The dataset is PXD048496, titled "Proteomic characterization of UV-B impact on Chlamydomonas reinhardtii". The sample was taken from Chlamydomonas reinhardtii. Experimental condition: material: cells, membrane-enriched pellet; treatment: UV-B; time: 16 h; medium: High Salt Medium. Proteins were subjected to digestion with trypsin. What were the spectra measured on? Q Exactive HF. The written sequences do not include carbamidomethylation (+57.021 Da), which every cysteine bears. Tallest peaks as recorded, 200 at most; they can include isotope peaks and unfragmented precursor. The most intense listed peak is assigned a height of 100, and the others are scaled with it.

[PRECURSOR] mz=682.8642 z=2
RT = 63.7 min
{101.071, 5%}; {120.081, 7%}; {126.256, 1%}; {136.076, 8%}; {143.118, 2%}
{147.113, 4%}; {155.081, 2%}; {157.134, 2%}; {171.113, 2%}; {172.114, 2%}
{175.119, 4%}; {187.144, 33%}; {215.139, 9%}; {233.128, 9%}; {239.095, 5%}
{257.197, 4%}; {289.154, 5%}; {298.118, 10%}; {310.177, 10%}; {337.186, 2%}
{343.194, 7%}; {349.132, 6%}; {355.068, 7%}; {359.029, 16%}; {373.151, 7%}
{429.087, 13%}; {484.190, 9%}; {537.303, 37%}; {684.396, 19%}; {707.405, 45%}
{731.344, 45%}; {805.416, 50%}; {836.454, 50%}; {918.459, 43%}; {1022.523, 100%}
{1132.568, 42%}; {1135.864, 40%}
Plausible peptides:
  TIQWEGLGGLYK (very strong, 99%)
PTMs: none
Calculated mass: 1363.7136 Da
Precursor error: +0.2 ppm
Cleavages seen: 7 of 11
Protein match: Mitochondrial carrier protein (CHLRE_06g295400v5, A0A2K3DQJ3)
Protein's organism: Chlamydomonas reinhardtii
Residues whose order the peaks leave open: T1-I2, G6-L7, G8-L10
Annotated peaks: {"101.071": "Q immonium", "136.076": "Y immonium", "143.118": "internal-GL-CO", "147.113": "y1", "171.113": "internal-GL", "187.144": "a2", "215.139": "b2", "310.177": "y2", "343.194": "b3", "373.151": "internal-WEG", "537.303": "y5", "707.405": "y7", "836.454": "y8", "1022.523": "y9", "1132.568": "y10-H2O"}